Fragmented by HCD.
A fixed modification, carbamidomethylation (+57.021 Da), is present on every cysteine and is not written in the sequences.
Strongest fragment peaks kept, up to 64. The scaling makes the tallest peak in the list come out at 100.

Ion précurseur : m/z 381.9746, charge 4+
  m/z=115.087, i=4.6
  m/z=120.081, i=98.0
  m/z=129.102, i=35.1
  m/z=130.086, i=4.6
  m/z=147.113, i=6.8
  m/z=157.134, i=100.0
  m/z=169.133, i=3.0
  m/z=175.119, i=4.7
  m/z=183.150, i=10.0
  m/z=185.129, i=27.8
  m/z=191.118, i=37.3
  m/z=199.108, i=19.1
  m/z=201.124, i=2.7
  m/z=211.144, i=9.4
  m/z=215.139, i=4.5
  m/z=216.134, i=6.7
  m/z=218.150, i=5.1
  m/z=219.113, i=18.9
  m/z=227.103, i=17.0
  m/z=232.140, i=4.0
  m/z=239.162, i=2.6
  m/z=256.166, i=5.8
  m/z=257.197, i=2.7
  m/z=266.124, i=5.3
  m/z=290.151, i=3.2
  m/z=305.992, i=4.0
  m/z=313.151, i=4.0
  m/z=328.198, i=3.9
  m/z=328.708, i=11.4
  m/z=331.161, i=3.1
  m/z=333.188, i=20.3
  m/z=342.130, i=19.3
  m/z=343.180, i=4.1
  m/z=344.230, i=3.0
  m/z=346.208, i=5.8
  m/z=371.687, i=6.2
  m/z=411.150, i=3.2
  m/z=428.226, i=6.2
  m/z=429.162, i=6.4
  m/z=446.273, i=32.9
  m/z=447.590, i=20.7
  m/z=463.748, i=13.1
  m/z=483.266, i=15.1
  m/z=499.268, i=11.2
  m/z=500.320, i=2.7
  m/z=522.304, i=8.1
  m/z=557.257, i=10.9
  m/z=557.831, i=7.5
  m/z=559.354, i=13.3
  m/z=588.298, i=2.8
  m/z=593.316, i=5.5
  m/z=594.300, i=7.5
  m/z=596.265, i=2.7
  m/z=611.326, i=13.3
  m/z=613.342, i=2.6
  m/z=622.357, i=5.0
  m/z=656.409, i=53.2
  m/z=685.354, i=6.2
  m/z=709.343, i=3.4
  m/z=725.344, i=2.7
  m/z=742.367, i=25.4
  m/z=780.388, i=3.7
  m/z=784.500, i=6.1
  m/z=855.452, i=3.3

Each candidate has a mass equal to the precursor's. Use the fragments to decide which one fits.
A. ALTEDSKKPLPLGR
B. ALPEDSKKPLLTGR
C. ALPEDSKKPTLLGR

B
b and y ions matched in the spectrum: 4 for A, 13 for B and 11 for C.

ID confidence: 99%
Fragment assignments: 157.134 (a2), 175.119 (y1), 185.129 (b2), 232.140 (y2), 313.151 (internal DSK-H2O), 328.708 (y6(2+)), 331.161 (internal DSK), 333.188 (y3), 342.130 (internal PED), 344.230 (internal SKK), 429.162 (internal PEDS), 446.273 (y4), 447.590 (y12(3+)), 500.320 (y9(2+)), 557.257 (internal PEDSK), 557.831 (y10(2+)), 559.354 (y5), 613.342 (y11-H2O(2+)), 622.357 (y11(2+)), 656.409 (y6), 685.354 (internal PEDSKK), 784.500 (y7)